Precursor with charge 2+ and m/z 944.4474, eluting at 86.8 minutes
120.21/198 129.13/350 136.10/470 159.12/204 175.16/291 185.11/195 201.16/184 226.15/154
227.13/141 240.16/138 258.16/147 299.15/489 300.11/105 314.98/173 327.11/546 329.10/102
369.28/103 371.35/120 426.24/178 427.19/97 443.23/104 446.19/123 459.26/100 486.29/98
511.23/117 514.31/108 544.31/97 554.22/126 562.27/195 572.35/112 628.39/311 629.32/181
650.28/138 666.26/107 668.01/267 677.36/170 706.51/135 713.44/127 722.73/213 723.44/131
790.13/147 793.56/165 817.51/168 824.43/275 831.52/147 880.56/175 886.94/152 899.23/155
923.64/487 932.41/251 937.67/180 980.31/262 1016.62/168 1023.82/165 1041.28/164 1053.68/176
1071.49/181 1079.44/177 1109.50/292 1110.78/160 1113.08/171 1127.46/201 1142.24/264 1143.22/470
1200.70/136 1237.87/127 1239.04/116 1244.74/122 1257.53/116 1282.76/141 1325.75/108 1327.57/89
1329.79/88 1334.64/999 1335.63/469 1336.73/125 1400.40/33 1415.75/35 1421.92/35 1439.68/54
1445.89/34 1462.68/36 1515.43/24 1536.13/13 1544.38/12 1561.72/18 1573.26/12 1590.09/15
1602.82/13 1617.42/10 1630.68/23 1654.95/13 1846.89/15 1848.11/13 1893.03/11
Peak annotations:
  175.16 y1
  459.26 y4
  562.27 y5
  677.36 y6
  824.43 y7
  923.64 y8
  1109.50 y9
  1334.64 y11
  668.01 y11(2+)
  1462.68 y12
  327.11 b2
  426.24 b3
  554.22 b4
  544.31 y5-H2O
  299.15 a2
  120.21 immonium F
  159.12 immonium W
  1335.63 y11 iso1
Putative peptide: YYVQPQWVFDCVNAR (confidence 0.99)
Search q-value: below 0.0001; Protein: Pescadillo homolog (Pes1, Q9EQ61); Protein positions: 390-404; Species: Mus musculus; Precursor neutral mass: 1886.880 Da

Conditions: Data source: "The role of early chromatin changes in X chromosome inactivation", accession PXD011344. The sample was sourced from Mus musculus. Sample conditions: strain: TX1072 female embryonic stem cell line or derived clone; material: embryonic stem cell nuclear extract; extract: anti-FLAG immunoprecipitation, on-bead digest. Enzyme used for proteolysis: trypsin. Tandem mass spectra were obtained on Orbitrap Fusion by means of HCD fragmentation. Fragment m/z values are accurate only to about 0.5.